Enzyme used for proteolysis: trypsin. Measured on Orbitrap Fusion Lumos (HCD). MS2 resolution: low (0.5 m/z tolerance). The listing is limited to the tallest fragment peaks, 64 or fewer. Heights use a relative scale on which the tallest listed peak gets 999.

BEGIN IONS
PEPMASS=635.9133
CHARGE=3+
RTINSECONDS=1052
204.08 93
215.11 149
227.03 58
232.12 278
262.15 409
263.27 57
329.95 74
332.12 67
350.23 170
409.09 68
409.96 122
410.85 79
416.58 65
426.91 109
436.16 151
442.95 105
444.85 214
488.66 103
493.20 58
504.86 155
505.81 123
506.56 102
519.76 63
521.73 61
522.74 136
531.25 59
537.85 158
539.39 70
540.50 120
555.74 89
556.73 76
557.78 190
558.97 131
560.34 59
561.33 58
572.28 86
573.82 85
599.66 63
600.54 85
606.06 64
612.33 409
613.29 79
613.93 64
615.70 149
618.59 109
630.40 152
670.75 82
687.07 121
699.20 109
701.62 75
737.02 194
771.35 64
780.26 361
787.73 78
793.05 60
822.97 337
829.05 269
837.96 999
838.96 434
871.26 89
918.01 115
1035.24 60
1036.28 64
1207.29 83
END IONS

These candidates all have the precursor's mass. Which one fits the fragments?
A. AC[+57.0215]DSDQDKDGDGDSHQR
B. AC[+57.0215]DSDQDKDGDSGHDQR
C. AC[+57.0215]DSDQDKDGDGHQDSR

Best fit: C
The matched b and y ions number 13 for A, 15 for B and 17 for C.

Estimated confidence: 99%
Peaks accounted for: 262.15 [y2], 699.20 [y6], 350.23 [y6 2+], 871.26 [y8], 436.16 [y8 2+], 557.78 [y10 2+], 615.70 [y11 2+], 737.02 [y13 2+], 780.26 [y14 2+], 837.96 [y15 2+], 918.01 [y16 2+], 612.33 [y16 3+], 232.12 [b2], 1035.24 [b9], 1207.29 [b11], 822.97 [b15 2+], 771.35 [y14-H2O 2+], 829.05 [y15-H2O 2+], 531.25 [b5-H2O], 537.85 [b10-H2O 2+], 204.08 [a2]